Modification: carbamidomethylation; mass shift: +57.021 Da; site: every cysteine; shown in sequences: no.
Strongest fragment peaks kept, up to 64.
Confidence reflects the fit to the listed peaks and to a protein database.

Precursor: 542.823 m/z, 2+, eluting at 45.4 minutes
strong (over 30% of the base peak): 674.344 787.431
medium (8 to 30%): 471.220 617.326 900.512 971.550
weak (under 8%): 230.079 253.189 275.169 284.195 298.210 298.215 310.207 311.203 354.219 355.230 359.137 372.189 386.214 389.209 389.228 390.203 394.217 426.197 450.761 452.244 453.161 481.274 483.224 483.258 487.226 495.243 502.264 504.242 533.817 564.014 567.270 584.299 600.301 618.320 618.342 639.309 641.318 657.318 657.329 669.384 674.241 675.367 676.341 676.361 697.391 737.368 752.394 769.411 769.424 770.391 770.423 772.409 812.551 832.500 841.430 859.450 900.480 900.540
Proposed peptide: LAILGLDNAGK
Confidence in the match: 0.99
Other contenders: -
Formula: C48H85N13O15
Share of listed intensity explained: 72%
Protein match: GTP-binding protein (NEF87_004951, A0ABY6HZ94)
Protein's organism: Candidatus Lokiarchaeum
Neutral mass: 1083.631 Da
Residues the ladder does not order: A9-K11
Assignments:
- y3, 275.169
- y4, 389.209
- y5, 504.242
- y6, 617.326
- y7, 674.344
- y8, 787.431
- y8(2+), 394.217
- y9, 900.512
- y9(2+), 450.761
- y10, 971.550
- b3, 298.215
- y4-17, 372.189
- y6-17, 600.301
- y7-17, 657.318
- y8-18, 769.424
- y8-17, 770.391
- p-18(2+), 533.817
- internal DN, 230.079
- internal ILG, 284.195
- internal AIL, 298.210

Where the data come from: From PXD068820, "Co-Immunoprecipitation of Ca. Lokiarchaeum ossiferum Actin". The sample material stems from Candidatus Lokiarchaeum ossiferum. Sample details: material: formaldehyde-crosslinked cell lysate; treatment: anti-Lokiactin antibody pull-down; extract: immunoprecipitation, on-bead digest. The digest was prepared with trypsin. Tandem mass spectra were obtained on timsTOF HT.